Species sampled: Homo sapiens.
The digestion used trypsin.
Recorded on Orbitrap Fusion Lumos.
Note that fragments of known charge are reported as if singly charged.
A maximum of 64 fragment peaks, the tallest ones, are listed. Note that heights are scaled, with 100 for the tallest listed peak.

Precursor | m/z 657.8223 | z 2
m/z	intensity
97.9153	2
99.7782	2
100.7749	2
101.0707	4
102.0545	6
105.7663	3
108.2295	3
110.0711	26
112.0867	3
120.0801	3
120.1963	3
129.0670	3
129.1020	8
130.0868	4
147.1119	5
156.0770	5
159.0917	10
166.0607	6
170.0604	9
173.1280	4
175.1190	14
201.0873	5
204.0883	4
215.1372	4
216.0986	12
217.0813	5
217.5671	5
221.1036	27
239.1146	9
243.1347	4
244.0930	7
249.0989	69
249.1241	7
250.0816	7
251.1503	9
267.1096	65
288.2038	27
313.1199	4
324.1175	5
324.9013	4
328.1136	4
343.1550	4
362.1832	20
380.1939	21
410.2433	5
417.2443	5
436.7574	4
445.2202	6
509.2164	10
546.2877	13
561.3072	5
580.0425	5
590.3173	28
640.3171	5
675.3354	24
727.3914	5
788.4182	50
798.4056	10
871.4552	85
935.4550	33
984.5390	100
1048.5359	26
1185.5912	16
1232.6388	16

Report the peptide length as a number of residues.
Peptide length = 10 residues.

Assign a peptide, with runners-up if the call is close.
EHLM(+15.99)LEEELR
Confidence: very strong, 99%
Alternative assignments: none close

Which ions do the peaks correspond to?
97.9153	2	n/a
99.7782	2	n/a
100.7749	2	n/a
101.0707	4	n/a
102.0545	6	a1
105.7663	3	n/a
108.2295	3	n/a
110.0711	26	imm(H)
112.0867	3	imm(R-NH3)
120.0801	3	n/a
120.1963	3	n/a
129.0670	3	n/a
129.1020	8	n/a
130.0868	4	n/a
147.1119	5	n/a
156.0770	5	n/a
159.0917	10	n/a
166.0607	6	n/a
170.0604	9	n/a
173.1280	4	n/a
175.1190	14	y1
201.0873	5	n/a
204.0883	4	n/a
215.1372	4	n/a
216.0986	12	n/a
217.0813	5	n/a
217.5671	5	n/a
221.1036	27	n/a
239.1146	9	a2
243.1347	4	internal LE
244.0930	7	n/a
249.0989	69	b2-H2O
249.1241	7	n/a
250.0816	7	n/a
251.1503	9	internal HL
267.1096	65	b2
288.2038	27	y2
313.1199	4	n/a
324.1175	5	n/a
324.9013	4	n/a
328.1136	4	n/a
343.1550	4	n/a
362.1832	20	b3-H2O
380.1939	21	b3
410.2433	5	n/a
417.2443	5	y3
436.7574	4	n/a
445.2202	6	n/a
509.2164	10	b4-H2O
546.2877	13	y4
561.3072	5	n/a
580.0425	5	n/a
590.3173	28	n/a
640.3171	5	b5
675.3354	24	y5
727.3914	5	n/a
788.4182	50	y6
798.4056	10	n/a
871.4552	85	y7-CH4SO
935.4550	33	y7
984.5390	100	y8-CH4SO
1048.5359	26	y8
1185.5912	16	y9
1232.6388	16	n/a

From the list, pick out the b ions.
b2, b3 and b5.

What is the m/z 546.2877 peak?
m/z 546.2877 is identified as y4, representing the last 4 residues (EELR), charge 1+.

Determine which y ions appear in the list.
y1, y2, y3, y4, y5, y6, y7, y8 and y9.

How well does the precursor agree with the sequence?
We calculate m/z 657.8216, so the error is +1.1 ppm.